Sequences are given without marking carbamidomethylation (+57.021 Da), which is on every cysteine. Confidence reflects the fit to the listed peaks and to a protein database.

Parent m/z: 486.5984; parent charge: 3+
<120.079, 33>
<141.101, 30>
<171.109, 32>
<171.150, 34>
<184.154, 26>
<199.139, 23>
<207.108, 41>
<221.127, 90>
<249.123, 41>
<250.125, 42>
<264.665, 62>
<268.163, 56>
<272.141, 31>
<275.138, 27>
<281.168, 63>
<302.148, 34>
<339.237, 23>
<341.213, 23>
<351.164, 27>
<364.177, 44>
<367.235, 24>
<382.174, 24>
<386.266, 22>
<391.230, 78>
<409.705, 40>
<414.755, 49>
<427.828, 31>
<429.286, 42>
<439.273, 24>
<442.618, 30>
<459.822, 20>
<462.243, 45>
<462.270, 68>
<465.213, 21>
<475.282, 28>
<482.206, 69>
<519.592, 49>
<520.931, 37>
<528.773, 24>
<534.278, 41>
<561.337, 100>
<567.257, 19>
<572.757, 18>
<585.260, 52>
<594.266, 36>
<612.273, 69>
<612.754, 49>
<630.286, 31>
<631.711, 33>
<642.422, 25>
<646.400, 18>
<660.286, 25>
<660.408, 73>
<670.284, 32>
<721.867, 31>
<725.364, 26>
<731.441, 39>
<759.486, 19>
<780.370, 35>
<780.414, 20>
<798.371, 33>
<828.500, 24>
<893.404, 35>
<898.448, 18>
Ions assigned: 120.079 (F immonium), 221.127 (a(2)), 249.123 (b(2)), 268.163 (int PAV), 281.168 (y(5)^2+), 367.235 (int PAVV), 382.174 (int FFS), 391.230 (y(3)), 414.755 (y(8)^2+), 462.270 (y(4)), 465.213 (b(4)-18), 561.337 (y(5)), 612.273 (b(5)-18), 630.286 (b(5)), 660.408 (y(6)), 731.441 (y(7)), 780.370 (b(7)-18), 798.371 (b(7)), 828.500 (y(8))
Shortlist: {"TFFSFPAVVAPFK": "99%"}
Modifications: none
Formula: C75H104N14O16
Monoisotopic mass: 1456.7755 Da
Share of listed intensity explained: 40%
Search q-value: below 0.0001
Source protein: Glycine--tRNA ligase (GARS1, P41250)
Position in protein: 603-615
Neutral mass: 1456.773 Da
Residues the ladder does not order: T1-F2, F3-F5, P11-K13

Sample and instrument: Material from Homo sapiens was analysed. Recorded for this sample: strain: HepaRG; material: differentiated HepaRG cells. The peptides come from proteins digested with trypsin. The mass spectrometer was 6550 iFunnel Q-TOF LC/MS.